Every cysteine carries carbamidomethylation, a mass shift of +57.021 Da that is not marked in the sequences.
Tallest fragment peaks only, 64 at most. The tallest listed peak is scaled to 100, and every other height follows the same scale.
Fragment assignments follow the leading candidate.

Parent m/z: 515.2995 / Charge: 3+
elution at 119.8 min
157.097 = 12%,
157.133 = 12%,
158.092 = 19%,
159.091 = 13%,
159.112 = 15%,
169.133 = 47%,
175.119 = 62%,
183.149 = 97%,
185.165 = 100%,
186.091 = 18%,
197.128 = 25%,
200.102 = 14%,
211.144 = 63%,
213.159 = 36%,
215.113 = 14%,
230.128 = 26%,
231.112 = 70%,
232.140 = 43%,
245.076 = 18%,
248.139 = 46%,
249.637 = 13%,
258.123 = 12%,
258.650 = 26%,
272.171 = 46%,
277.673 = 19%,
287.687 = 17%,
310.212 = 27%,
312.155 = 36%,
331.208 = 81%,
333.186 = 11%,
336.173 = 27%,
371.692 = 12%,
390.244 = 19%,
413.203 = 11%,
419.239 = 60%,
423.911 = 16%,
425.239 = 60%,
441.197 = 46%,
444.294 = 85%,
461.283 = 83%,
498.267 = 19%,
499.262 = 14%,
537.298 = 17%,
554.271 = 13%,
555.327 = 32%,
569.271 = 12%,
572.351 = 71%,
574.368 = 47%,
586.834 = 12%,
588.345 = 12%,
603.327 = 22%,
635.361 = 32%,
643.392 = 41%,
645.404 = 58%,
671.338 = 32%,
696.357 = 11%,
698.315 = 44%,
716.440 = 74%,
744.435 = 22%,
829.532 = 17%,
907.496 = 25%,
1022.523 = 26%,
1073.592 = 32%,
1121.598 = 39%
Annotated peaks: 175.119 -> y1 +R; 232.140 -> y2 +G; 331.208 -> y3 +V; 444.294 -> y4 +L; 572.351 -> y5 +Q; 643.392 -> y6 +A; 744.435 -> y7 +T; 907.496 -> y8 +Y; 1022.523 -> y9 +D; 1121.598 -> y10 +V; 213.159 -> b2 +IV; 310.212 -> b3 +P; 158.092 -> y1-NH3; 215.113 -> y2-NH3; 555.327 -> y5-NH3; 185.165 -> a2; 425.239 -> int. PIVD
Sequences that fit:
1) IVPIVDYTAQLVGR | confident
Mods: none | Calculated monoisotopic mass: 1542.8770 Da | Source protein: Heat-inducible transcription repressor HrcA (hrcA, Q5LWF5) | Residues: 335-348 | Taxon: Ruegeria pomeroyi | Precursor neutral mass: 1542.877 Da | Order not shown by the fragments: I1-V2
Likely also present: QFPVDEIAALASRK, charge 3, m/z 515.62; its peaks: 390.244 -> y3; 461.283 -> y4; 574.368 -> y5; 645.404 -> y6; 716.440 -> y7; 1073.592 -> y10

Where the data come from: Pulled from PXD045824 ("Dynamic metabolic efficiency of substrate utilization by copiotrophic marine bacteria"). The study's record names Alteromonas macleodii and Ruegeria pomeroyi DSS-3. Sample details: strain: DSS-3; material: cells; medium: acetate. Digestion: trypsin. Spectra from Orbitrap Fusion.